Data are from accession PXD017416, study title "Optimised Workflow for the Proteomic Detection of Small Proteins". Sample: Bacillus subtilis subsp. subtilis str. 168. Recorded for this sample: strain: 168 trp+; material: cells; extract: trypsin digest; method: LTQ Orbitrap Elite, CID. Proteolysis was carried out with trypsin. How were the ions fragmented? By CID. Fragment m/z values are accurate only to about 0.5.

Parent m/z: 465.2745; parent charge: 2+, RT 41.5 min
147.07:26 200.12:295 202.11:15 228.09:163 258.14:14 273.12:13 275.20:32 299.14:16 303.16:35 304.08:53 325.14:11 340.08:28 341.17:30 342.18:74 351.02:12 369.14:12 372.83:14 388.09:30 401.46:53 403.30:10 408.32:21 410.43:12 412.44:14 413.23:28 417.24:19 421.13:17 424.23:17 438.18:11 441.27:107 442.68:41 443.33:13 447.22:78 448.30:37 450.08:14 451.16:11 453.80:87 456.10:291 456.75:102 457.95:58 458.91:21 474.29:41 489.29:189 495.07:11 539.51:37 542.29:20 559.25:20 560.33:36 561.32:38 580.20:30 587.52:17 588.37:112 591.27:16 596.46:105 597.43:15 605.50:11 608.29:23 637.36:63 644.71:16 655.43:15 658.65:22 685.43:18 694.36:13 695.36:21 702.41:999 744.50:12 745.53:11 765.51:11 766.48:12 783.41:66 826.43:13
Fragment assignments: 147.07 = y(1), 275.20 = y(2), 489.29 = y(4), 588.37 = y(5), 702.41 = y(6), 408.32 = y(7)^2+, 228.09 = b(2), 342.18 = b(3), 441.27 = b(4), 783.41 = b(7), 637.36 = b(6)-H2O, 200.12 = a(2), 413.23 = a(4), 456.10 = precursor-H2O^2+
Best hit: (+57.02)-GLNVTIQK (confidence 0.75)
Precursor neutral mass: 928.534 Da